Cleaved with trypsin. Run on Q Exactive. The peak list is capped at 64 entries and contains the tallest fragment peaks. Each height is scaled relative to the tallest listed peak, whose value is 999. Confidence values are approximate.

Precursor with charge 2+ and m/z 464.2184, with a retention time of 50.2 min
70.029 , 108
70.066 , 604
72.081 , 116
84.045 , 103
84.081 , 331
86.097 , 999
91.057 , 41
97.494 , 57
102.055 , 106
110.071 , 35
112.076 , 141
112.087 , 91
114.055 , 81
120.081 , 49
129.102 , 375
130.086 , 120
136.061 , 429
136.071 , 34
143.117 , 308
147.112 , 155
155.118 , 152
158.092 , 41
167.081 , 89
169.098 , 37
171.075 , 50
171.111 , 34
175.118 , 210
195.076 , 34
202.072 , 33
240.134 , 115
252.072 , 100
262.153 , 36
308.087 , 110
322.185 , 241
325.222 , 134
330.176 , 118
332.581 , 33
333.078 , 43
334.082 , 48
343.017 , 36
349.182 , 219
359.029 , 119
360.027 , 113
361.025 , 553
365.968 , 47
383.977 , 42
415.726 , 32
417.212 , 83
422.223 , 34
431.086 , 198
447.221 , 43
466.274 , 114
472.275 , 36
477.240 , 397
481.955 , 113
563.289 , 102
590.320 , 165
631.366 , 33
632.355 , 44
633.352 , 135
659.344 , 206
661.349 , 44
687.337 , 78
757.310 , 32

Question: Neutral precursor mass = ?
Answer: Computed: 926.422 Da. Method: (m/z − 1.00728) × 2.

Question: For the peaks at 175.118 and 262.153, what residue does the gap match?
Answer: The distance between the peaks is 87.035, which fits the residue mass of serine (S), 87.032.

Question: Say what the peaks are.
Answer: 175.118: y1 +R, 262.153: y2 +S, 349.182: y3 +S, 477.240: y4 +Q, 590.320: y5 +L, 757.310: y6 +S[+79.9663], 171.111: b2 +GL, 158.092: y1-NH3, 659.344: y6-H3PO4, 330.176: y6-H3PO4^2, 240.134: b3-H3PO4, 143.117: a2, 84.045: Q-NH3 immonium, 86.097: L/I immonium, 112.087: R-NH3 immonium

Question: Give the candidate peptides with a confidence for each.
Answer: {"GLS[+79.9663]LQSSR": "very strong"}

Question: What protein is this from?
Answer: Fasciculation and elongation protein zeta-1 (Fez1, P97577, Rattus norvegicus), residues 297 to 304; the same sequence is also encoded elsewhere (other genes: 1).